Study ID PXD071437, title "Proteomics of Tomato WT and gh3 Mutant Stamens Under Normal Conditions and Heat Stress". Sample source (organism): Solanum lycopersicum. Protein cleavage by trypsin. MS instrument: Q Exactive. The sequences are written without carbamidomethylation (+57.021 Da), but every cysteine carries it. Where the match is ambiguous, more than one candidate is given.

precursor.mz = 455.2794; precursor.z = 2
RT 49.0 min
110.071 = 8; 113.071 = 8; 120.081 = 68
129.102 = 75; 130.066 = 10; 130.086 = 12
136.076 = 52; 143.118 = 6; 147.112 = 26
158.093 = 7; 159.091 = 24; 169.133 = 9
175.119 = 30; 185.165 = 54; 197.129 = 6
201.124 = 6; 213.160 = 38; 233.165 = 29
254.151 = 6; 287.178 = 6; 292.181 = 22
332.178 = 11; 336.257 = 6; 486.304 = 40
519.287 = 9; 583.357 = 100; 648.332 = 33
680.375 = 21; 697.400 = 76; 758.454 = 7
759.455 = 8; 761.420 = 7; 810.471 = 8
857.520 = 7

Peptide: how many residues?
It has 8 residues.

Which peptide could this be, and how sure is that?
1) VLNPPTLR: 99%

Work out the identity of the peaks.
158.09 is y1-NH3, 175.12 is y1, 185.17 is a2, 213.16 is b2, 292.18 is y5^2+, 486.30 is y4, 583.36 is y5, 680.38 is y6-NH3, 697.40 is y6

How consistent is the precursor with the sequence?
The computed m/z is 455.2795; the error is therefore -0.1 ppm.

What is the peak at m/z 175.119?
The ion y1 gives the peak at m/z 175.119; it corresponds to the last residue (R), charge 1+.